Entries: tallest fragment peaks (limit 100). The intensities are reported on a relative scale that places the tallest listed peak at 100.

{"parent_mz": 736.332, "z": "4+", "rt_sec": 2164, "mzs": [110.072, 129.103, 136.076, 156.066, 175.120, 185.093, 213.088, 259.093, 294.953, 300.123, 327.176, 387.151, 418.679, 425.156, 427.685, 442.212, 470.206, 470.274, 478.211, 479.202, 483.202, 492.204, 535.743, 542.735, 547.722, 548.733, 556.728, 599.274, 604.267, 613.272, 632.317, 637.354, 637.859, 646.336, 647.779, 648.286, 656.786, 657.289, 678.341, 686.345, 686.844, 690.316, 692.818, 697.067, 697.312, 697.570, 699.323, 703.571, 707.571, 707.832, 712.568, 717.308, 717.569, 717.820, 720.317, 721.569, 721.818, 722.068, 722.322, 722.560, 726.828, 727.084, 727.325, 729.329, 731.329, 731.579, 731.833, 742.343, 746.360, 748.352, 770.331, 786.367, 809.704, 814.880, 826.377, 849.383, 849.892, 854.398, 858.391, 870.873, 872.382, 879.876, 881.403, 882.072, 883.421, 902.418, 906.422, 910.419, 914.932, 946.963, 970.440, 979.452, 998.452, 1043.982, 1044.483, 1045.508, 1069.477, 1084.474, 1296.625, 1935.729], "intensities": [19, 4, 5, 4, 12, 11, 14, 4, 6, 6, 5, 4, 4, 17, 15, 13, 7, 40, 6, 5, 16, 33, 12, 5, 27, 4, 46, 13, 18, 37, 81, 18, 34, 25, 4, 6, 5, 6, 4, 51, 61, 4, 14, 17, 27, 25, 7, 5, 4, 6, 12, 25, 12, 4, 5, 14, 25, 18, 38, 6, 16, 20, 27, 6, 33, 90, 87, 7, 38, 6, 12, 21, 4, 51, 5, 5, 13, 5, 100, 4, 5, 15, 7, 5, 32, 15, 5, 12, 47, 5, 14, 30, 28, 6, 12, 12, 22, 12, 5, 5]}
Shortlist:
* [Acetyl]-DGSSKSDHEELSGSSTNLADHNPSSWR [very likely]
Formula: C119H180N38O50; Intensity explained: 40%; Protein: Homeobox protein Meis2 (MEIS2, O14770); Position in protein: 193-219; Organism: Homo sapiens; Residues whose order the peaks leave open: G2-S6, D7-H8, N17-L18, P23-W26
Annotated peaks: 110.072 (imm. H) | 175.120 (y1) | 442.212 (y7++) | 604.267 (b6) | 632.317 (y5) | 690.316 (y12-H2O++) | 697.067 (y26++++) | 697.312 (y26++++ isotope) | 699.323 (y12++) | 729.329 (y6-NH3) | 731.833 (precursor-H2O++++) | 746.360 (y6) | 786.367 (y14++) | 814.880 (y15++) | 849.383 (y16-H2O++) | 849.892 (y16-NH3++) | 858.391 (y16++) | 883.421 (y7) | 906.422 (y17-NH3++) | 914.932 (y17++) | 970.440 (y18-H2O++) | 979.452 (y18++) | 998.452 (y8) | 1043.982 (y19++) | 1044.483 (y19++ isotope) | 1069.477 (y9) | 1296.625 (y11)

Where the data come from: The sample under study is from Homo sapiens. Peptides were generated by digestion with trypsin. MS2 fragmentation method: HCD.